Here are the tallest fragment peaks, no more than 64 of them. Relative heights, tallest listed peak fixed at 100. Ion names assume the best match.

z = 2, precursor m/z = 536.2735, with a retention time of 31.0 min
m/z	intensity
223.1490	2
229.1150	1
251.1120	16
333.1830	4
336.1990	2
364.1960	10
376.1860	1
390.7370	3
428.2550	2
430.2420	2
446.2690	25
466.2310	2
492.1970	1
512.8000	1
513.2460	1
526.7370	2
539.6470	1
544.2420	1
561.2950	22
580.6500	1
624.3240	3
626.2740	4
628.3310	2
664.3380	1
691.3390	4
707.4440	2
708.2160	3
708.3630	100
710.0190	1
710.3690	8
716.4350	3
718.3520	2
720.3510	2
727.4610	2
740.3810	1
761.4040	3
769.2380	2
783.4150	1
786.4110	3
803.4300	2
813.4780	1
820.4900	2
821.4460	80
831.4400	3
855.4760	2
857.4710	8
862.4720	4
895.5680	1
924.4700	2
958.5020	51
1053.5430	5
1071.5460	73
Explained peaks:
* 229.1150 = DI internal
* 251.1120 = b2
* 333.1830 = y3
* 336.1990 = a3
* 364.1960 = b3
* 376.1860 = IFD internal
* 428.2550 = y4-18
* 446.2690 = y4
* 513.2460 = HIFD internal
* 561.2950 = y5
* 691.3390 = y6-17
* 708.3630 = y6
* 803.4300 = y7-18
* 821.4460 = y7
* 958.5020 = y8
* 1071.5460 = precursor
Likeliest peptide: (ac)-AHIFDIGTR (0.99)
Modifications: acetylation on the N-terminus | Elemental formula: C48H74N14O14 | Calculated mass: 1070.5509 Da | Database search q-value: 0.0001 | Order taken from the database: G7-R9

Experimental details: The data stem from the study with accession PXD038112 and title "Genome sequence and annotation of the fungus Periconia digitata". The specimen is from Periconia digitata. Sample details: strain: Y3 (CNCM I-4278); material: mycelium. Proteolysis was carried out with trypsin. The mass spectrometer used for acquisition was timsTOF Pro.